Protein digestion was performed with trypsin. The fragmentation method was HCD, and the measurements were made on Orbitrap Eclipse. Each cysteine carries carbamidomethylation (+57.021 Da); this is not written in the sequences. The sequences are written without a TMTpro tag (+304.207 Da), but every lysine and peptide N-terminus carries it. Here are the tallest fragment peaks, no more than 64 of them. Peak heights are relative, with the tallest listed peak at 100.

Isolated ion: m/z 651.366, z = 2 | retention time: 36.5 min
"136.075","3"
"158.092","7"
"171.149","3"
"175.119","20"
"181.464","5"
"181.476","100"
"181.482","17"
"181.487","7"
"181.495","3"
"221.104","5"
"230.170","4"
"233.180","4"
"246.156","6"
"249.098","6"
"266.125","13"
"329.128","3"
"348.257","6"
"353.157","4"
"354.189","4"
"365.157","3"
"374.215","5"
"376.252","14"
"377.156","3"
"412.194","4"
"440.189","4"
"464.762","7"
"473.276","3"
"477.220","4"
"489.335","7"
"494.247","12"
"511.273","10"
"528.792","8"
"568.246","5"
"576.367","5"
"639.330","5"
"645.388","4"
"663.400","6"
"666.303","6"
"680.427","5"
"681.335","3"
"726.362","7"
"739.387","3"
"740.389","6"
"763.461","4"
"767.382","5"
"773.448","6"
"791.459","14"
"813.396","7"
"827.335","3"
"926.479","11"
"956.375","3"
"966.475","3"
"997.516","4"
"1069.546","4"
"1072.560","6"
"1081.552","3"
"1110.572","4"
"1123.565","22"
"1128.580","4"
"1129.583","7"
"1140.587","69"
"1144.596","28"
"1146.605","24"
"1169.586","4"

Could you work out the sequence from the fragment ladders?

The precursor ion at m/z 651.366 carries charge 2+, so its neutral mass is 1300.717 Da.

y fragments, read from the C-terminus, starting with one water and one proton (19.018):
y1 175.119: +156.101 = R
y2 246.156: +71.037 = A
y3 374.215: +128.059 = Q
y4 511.273: +137.058 = H
y5 639.330: +128.057 = Q
y6 726.362: +87.032 = S
y7 813.396: +87.034 = S
y8 926.479: +113.083 = L/I
Remainder from the last y ion to MH+: 375.25 = A with the terminal +304.21

b ladder as read from the N-terminus, with a proton (1.007) as the base:
b1 376.252: +375.245 = A with the terminal +304.21
b2 489.335: +113.083 = L/I
b3 576.367: +87.032 = S
b4 663.400: +87.033 = S
b5 791.459: +128.059 = Q

So the match is ALSSQHQAR, and its mass works out to 1300.717 Da. Telling L from I takes more than these masses.

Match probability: 0.99
Matched peaks: {"175.119": "y1", "246.156": "y2", "374.215": "y3", "511.273": "y4", "639.330": "y5", "726.362": "y6", "813.396": "y7", "926.479": "y8", "376.252": "b1", "489.335": "b2", "576.367": "b3", "663.400": "b4", "791.459": "b5", "464.762": "b6 2+", "528.792": "b7 2+", "158.092": "y1-NH3", "494.247": "y4-NH3", "645.388": "b4-H2O", "773.448": "b5-H2O", "348.257": "a1", "763.461": "a5", "353.157": "int. SQH", "440.189": "int. SSQH"}